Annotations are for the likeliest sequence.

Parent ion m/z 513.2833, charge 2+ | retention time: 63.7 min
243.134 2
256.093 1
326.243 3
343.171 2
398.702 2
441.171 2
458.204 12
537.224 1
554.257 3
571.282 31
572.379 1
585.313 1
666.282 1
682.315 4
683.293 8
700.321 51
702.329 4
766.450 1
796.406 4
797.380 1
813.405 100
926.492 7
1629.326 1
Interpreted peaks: 343.171 y3, 458.204 y4, 571.282 y5, 700.321 y6, 813.405 y7, 926.492 y8, 326.243 b3, 441.171 y4-NH3, 554.257 y5-NH3, 682.315 y6-H2O, 683.293 y6-NH3, 243.134 int. LE
Possible sequences:
- VILEIDN[-17.0265]AR	0.70
Measured neutral mass: 1024.552 Da

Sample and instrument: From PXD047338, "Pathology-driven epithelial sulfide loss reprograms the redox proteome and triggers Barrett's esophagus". The sample analysed here came from Homo sapiens. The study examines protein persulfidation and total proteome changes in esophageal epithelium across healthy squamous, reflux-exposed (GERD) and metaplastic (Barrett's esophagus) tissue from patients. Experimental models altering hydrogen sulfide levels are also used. The digesting enzyme was trypsin. Instrument used: timsTOF Pro 2.